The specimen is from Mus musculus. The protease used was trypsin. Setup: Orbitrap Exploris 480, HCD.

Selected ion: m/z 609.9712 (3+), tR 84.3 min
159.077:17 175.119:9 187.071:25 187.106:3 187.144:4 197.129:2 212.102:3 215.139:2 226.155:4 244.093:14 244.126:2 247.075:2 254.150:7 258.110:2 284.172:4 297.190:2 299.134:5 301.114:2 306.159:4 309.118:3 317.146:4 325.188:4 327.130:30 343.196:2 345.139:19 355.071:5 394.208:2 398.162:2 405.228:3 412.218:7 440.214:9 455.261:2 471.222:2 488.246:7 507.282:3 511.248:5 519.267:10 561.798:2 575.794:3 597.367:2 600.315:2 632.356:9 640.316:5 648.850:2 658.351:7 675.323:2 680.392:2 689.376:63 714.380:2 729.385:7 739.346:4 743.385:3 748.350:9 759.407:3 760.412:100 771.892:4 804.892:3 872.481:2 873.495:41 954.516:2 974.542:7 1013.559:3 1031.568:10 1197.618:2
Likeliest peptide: ADVDMVDKNGWSLLHK
Estimated confidence: 0.90
Chemical formula: C80H126N22O25S
Calculated monoisotopic mass: 1826.8985 Da
Precursor mass error: -3.7 ppm
Explained intensity: 12%
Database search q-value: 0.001
Protein: Rabankyrin-5 (Ankfy1, Q810B6)
Residues: 280-295
Interpreted peaks: y2 (284.172), y5 (597.367), y8 (954.516), y10 (1197.618), y11++ (648.850), y12++ (714.380), y13++ (771.892), b2 (187.071), a2 (159.077)